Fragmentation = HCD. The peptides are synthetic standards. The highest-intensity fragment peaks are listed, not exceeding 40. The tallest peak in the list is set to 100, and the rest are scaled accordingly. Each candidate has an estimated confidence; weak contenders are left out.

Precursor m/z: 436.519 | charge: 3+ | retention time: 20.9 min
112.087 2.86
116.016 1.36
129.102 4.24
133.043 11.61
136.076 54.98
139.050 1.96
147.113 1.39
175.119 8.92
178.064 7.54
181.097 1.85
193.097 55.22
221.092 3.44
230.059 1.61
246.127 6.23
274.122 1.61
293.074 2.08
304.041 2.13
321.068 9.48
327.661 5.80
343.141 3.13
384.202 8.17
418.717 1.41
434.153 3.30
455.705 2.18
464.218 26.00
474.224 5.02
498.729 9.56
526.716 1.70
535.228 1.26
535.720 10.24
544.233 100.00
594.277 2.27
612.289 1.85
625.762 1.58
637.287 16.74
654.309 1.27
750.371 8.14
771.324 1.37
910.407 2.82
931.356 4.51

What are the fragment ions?
y7^2	544.233
a2	193.097
imm Y	136.076
y6^2	464.218
y4-17	637.287
imm C(cam)	133.043
y7-17^2	535.720
int(C[+57.0215]C[+57.0215])	321.068
y1	175.119
y5^2	384.202
y5-17	750.371
y3^2	246.127
y4^2	327.661
y3-17	474.224
b2	221.092
int(C[+57.0215]C[+57.0215]I)	434.153
imm R-17	112.087
y6-17	910.407
y6-17^2	455.705
int(C[+57.0215]C[+57.0215]-28)	293.074
int(C[+57.0215]I)	274.122
y8^2	625.762
y4	654.309

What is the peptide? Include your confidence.
GYC[+57.0215]C[+57.0215]IYC[+57.0215]RR
Match confidence: 99%

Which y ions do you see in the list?
y1, y3, y4, y5, y6, y7 and y8.

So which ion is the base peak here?
What appears at m/z 544.233 is y7^2, namely the last 7 residues (CCIYCRR), charge 2+.